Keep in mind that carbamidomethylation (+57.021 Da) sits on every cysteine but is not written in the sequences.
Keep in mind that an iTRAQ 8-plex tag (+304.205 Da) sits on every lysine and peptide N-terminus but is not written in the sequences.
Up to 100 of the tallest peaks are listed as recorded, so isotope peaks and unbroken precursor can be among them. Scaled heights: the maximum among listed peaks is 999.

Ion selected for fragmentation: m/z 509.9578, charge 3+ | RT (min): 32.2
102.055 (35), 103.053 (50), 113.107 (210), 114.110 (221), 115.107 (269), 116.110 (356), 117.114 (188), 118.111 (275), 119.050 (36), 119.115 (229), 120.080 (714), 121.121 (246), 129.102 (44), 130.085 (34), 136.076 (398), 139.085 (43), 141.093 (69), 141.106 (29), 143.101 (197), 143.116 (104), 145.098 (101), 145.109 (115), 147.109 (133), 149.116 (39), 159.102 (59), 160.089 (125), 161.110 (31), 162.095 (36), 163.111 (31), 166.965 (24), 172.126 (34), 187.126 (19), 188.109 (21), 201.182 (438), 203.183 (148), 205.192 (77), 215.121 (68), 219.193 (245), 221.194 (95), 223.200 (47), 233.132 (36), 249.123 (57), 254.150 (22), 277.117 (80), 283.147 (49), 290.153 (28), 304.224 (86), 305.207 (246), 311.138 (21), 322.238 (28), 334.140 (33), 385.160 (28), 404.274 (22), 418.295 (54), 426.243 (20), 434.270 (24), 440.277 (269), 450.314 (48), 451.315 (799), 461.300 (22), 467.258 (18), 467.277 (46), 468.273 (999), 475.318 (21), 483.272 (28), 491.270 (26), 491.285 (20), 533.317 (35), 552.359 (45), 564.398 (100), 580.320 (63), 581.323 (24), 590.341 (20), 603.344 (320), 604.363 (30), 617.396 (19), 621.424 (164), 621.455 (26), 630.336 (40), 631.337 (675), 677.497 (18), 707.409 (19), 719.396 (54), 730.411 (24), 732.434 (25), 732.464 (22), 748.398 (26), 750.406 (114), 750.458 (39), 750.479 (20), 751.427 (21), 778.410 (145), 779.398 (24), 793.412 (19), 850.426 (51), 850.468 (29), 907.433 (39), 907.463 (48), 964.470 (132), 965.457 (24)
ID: YYFEGIK [0.99]
Mass error: -5.1 ppm | Share of listed intensity explained: 57% | Protein: Activator of 90 kDa heat shock protein ATPase homolog 1 (Ahsa1, Q8BK64) | Measured neutral mass: 1526.852 Da | Order taken from the database: none
Fragment matches:
102.06	immonium E
113.11	tag reporter
114.11	tag reporter
115.11	tag reporter
116.11	tag reporter
117.11	tag reporter
118.11	tag reporter
119.12	tag reporter
121.12	tag reporter
136.08	immonium Y
249.12	internal FE-CO
277.12	internal FE
311.14	internal YF
334.14	internal FEG
440.28	a1
451.32	y1
468.27	b1
564.40	y2
603.34	a2
621.42	y3
631.34	b2
732.46	y4-H2O
750.41	a3
750.46	y4
778.41	b3
907.46	b4
964.47	b5

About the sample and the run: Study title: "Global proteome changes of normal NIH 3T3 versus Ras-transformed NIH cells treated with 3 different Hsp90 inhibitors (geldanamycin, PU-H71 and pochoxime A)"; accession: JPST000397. The sample comes from Mus musculus. Conditions of this sample: material: cultured fibroblast cells; time: 24 h treatment; medium: DMEM with 10% fetal bovine serum; mixed in run: normal NIH-3T3 and Ras-transformed NIH-3T3 cells treated with vehicle (DMSO), geldanamycin, PU-H71 or pochoxime A. Digested with trypsin. Source instrument: TripleTOF 5600.